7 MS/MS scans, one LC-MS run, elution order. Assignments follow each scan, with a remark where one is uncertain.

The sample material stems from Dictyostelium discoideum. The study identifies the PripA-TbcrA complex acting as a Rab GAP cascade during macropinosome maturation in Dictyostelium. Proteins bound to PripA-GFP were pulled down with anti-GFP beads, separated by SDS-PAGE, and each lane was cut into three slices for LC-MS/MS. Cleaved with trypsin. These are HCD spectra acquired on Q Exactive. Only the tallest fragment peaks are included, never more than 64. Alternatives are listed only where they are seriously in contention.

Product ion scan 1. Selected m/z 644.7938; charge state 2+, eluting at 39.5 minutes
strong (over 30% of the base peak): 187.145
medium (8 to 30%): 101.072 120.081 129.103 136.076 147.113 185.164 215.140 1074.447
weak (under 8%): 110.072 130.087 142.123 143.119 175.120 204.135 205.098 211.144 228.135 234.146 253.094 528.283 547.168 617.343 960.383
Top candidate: TINDDSDFFSK
Conf.: 0.95
Bond coverage: 4 of 10; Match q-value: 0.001; From protein: T-complex protein 1 subunit alpha (tcp1, Q55BM4)
Fragment ions: 187.145 a2, 129.103 y1-H2O, 1074.447 y9, 120.081 immonium F, 215.140 b2, 147.113 y1, 234.146 y2, 130.087 y1-NH3, 528.283 y4, 228.135 internal-IN

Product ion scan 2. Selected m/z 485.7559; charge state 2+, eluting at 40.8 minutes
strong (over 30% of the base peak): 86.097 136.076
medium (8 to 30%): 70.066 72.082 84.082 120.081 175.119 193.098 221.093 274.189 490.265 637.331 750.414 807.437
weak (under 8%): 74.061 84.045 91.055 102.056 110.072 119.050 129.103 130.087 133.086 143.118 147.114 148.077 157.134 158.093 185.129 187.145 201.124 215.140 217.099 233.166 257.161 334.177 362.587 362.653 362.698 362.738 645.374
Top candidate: YGLGELYR
Conf.: 0.65
Fragment ions: 86.097 immonium L/I, 136.076 immonium Y, 637.331 y5, 221.093 b2, 807.437 y7, 175.119 y1, 193.098 a2, 750.414 y6, 84.045 immonium E-H2O, 334.177 b3, 158.093 y1-NH3, 102.056 immonium E

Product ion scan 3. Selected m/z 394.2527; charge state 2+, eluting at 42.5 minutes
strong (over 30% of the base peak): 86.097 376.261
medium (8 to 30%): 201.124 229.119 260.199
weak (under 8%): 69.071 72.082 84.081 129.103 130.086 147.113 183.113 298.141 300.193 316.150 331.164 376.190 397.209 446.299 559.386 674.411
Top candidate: IDISVLK
Conf.: 0.90
Bond coverage: 5 of 6; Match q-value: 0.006; From protein: RNA helicase (ifdA, P90529)
Fragment ions: 86.097 immonium L/I, 201.124 a2, 260.199 y2, 229.119 b2, 298.141 internal-DIS-H2O, 147.113 y1, 674.411 y6, 446.299 y4, 72.082 immonium V, 559.386 y5, 316.150 internal-DIS, 129.103 y1-H2O, 130.086 y1-NH3, 84.081 immonium K-NH3, 300.193 internal-ISV

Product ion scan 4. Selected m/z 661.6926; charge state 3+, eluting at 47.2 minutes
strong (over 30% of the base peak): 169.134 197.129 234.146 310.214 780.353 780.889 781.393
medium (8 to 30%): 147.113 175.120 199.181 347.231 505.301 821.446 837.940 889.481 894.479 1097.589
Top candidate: no reliable match

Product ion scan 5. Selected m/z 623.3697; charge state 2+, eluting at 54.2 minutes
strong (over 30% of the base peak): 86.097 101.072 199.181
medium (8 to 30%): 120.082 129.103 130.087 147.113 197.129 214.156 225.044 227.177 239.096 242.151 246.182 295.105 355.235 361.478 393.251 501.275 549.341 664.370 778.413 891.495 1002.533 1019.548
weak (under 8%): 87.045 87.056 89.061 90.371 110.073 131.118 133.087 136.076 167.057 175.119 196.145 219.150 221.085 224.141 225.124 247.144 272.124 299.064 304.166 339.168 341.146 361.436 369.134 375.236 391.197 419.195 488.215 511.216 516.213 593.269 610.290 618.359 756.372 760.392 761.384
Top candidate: IQLINFEIQK
Conf.: 0.85
Bond coverage: 5 of 9; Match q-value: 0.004; From protein: Uncharacterized protein (DDB_G0275399, Q553Q9)
Fragment ions: 86.097 immonium L/I, 199.181 internal-LI-CO, 101.072 immonium Q, 778.413 y6, 355.235 b3, 891.495 y7, 147.113 y1, 227.177 internal-LI, 664.370 y5, 242.151 b2, 120.082 immonium F, 129.103 y1-H2O, 130.087 y1-NH3, 214.156 a2, 225.124 b2-NH3, 87.056 immonium N, 761.384 y6-NH3, 224.141 b2-H2O

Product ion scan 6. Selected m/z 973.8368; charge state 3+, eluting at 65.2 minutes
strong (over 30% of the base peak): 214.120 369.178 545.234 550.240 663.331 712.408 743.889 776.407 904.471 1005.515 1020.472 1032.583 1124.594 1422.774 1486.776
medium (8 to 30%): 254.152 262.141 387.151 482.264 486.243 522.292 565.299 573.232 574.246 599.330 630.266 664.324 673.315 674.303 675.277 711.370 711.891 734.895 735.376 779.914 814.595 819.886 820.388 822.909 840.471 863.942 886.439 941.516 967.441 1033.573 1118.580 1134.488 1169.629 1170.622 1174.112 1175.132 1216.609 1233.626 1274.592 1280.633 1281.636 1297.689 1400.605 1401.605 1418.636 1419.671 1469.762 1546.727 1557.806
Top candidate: VGDDWVGSSVIHLGDHNVPNSLVFIDK
Conf.: 0.60
Fragment ions: 1032.583 y9, 1124.594 y21^2, 545.234 a5, 387.151 b4, 262.141 y2, 573.232 b5, 522.292 y4, 1174.112 y22^2

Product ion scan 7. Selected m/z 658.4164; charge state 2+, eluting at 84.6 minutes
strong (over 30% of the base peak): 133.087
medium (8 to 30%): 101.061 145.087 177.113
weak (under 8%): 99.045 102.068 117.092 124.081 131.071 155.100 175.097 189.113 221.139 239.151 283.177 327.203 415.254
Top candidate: no reliable match